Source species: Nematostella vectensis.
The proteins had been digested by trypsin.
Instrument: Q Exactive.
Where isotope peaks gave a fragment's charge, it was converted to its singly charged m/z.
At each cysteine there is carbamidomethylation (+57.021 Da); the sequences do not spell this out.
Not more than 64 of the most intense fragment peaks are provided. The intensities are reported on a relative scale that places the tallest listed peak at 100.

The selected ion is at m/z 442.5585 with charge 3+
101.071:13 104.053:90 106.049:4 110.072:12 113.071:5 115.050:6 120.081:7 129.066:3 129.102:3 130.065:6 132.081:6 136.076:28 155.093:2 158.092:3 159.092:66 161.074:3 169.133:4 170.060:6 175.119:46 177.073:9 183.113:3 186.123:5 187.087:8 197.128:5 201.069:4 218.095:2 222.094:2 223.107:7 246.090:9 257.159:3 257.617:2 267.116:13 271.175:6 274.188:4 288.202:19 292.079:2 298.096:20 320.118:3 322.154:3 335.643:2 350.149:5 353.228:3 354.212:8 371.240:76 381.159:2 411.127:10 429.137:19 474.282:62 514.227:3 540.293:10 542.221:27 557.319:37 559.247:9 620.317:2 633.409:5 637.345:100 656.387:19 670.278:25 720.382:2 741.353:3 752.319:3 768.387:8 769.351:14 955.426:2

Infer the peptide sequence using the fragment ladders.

The precursor is at m/z 442.5585, its charge is 3+, and its neutral mass is 1324.654 Da.

y ions: C-terminus first, starting mass water plus a proton (19.018):
y1 175.119: +156.101 = R
y2 274.188: +99.069 = V
y3 371.240: +97.052 = P
y4 557.319: +186.079 = W
y5 656.387: +99.068 = V
Intact peptide (MH+) less the final y ion: 669.27 = an open gap

b series, read from the N-terminus, beginning at a proton (1.007):
b2 298.096: +297.089 = tentatively C(+57.02) + H, order unknown
b3 429.137: +131.041 = M
b4 542.221: +113.084 = L/I
b5 670.278: +128.057 = Q
b6 769.351: +99.073 = V
b7 955.426: +186.075 = W
MH+ less water exceeds the last b ion by 352.22, corresponding to an open gap

Combined: [297.089]MLQVWPVR. These steps give only the mass of each gap. L is written for L/I.

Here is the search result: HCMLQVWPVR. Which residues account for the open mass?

- HC(cam): calculated 297.090, observed 297.089
The whole peptide comes to 1324.653 Da, against 1324.654 measured.

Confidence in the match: secure
Fragment matches:
- 101.071: imm Q
- 104.053: imm M
- 110.072: imm H
- 158.092: y1-NH3
- 159.092: imm W
- 169.133: int PV-CO
- 175.119: y1
- 186.123: y3^2
- 197.128: int PV
- 257.159: y2-NH3
- 274.188: y2
- 292.079: int CM
- 298.096: b2
- 335.643: b5^2
- 353.228: y3-H2O
- 354.212: y3-NH3
- 371.240: y3
- 411.127: b3-H2O
- 429.137: b3
- 514.227: a4
- 540.293: y4-NH3
- 542.221: b4
- 557.319: y4
- 656.387: y5
- 670.278: b5
- 741.353: a6
- 752.319: b6-NH3
- 769.351: b6
- 955.426: b7